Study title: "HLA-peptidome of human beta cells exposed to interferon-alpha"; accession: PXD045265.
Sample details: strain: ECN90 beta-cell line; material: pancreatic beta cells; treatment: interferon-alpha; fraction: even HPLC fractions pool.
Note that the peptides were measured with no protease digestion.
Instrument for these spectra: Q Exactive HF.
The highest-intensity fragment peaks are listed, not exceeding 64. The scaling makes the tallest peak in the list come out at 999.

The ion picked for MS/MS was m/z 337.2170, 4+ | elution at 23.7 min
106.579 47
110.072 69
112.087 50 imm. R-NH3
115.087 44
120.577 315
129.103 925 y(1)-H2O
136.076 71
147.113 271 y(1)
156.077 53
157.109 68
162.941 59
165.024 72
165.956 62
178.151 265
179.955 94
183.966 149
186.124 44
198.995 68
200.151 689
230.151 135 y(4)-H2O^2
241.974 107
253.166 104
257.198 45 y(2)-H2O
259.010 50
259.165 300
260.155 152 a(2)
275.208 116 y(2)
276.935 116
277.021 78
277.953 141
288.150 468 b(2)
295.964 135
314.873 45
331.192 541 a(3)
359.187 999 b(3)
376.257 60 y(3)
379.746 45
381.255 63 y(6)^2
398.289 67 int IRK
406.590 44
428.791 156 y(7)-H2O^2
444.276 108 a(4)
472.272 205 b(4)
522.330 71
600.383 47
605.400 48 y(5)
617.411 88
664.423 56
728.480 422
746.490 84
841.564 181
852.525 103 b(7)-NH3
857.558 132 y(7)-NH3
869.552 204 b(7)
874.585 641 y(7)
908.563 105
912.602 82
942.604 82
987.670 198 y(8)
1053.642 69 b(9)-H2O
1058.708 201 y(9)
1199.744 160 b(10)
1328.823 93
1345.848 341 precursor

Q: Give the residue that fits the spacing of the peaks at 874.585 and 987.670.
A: The separation is 113.085, consistent with leucine or isoleucine (L/I) at residue mass 113.084.

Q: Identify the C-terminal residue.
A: Lysine, i.e. K.

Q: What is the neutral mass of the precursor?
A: Neutral mass: 1344.839 Da; formula: (m/z − 1.00728) × 4.

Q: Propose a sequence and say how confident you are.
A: RMALIRKTTKK
Reliability: 0.99
Other possibilities: none